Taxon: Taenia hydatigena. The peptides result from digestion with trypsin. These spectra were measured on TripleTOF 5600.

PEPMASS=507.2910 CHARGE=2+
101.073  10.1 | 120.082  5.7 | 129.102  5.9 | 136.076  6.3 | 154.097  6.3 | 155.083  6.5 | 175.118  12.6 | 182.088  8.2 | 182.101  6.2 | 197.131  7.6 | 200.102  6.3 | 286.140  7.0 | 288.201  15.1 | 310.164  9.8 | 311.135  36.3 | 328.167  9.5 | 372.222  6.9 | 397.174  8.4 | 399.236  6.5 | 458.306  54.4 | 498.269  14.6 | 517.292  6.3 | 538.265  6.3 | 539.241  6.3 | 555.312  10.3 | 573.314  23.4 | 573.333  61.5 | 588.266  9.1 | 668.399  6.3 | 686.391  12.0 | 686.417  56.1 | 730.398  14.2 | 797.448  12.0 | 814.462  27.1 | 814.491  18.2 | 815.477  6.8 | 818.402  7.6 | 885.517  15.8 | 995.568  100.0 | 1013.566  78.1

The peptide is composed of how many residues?
9 residues long.

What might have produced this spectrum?
1. QAQLDGLIR: 0.99

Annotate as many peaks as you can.
175.118 is y1 | 200.102 is b2 | 286.140 is int. LDG | 288.201 is y2 | 311.135 is b3-NH3 | 328.167 is b3 | 458.306 is y4 | 538.265 is b5-H2O | 539.241 is b5-NH3 | 573.333 is y5 | 668.399 is y6-H2O | 686.417 is y6 | 797.448 is y7-NH3 | 885.517 is y8 | 1013.566 is precursor

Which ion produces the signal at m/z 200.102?
What appears at m/z 200.102 is b2, namely the first 2 residues (QA), charge 1+.

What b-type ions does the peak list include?
b2 and b3.

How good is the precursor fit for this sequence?
The theoretical m/z is 507.2905, which gives an error of +0.9 ppm.